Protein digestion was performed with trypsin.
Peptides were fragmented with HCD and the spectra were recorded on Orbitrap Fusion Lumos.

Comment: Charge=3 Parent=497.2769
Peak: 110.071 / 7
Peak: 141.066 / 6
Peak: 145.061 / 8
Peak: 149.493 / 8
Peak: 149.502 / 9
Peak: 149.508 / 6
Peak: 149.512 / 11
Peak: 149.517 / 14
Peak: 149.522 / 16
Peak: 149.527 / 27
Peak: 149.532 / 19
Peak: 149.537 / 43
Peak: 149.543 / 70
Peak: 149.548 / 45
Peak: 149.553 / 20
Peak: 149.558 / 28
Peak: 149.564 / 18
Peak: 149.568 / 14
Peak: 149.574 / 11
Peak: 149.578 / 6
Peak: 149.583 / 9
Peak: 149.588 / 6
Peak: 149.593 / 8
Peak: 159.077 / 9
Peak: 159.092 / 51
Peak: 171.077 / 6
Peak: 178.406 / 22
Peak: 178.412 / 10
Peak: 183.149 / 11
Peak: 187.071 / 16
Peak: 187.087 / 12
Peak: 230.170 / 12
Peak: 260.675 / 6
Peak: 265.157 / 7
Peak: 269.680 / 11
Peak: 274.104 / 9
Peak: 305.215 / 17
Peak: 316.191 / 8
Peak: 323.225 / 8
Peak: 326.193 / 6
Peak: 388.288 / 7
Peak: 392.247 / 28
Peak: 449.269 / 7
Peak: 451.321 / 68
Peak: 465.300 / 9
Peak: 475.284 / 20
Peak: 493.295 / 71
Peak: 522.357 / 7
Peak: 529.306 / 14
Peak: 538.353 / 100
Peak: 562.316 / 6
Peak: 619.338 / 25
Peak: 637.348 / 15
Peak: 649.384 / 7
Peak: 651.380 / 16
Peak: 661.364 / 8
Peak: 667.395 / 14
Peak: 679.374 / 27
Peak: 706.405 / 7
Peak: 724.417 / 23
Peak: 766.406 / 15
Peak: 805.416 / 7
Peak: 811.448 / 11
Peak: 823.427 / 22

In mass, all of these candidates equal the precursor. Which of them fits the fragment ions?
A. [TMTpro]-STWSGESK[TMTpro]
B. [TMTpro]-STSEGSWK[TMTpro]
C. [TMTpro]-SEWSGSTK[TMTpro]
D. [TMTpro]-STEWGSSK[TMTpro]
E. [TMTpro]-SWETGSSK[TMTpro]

Answer: A
Ion types: b and y; matched: 11 for A, 3 for B, 2 for C, 5 for D and 4 for E.

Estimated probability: 99%
What each peak is: [(451.321, "y1"), (538.353, "y2"), (269.680, "y2^2+"), (667.395, "y3"), (724.417, "y4"), (811.448, "y5"), (392.247, "b1"), (493.295, "b2"), (679.374, "b3"), (766.406, "b4"), (823.427, "b5"), (260.675, "y2-18^2+"), (649.384, "y3-18"), (706.405, "y4-18"), (475.284, "b2-18"), (661.364, "b3-18"), (805.416, "b5-18"), (465.300, "a2"), (651.380, "a3"), (145.061, "internal-SG"), (159.077, "internal-GE-28"), (187.071, "internal-GE"), (274.104, "internal-SGE"), (159.092, "immonium W"), (305.215, "tag ion")]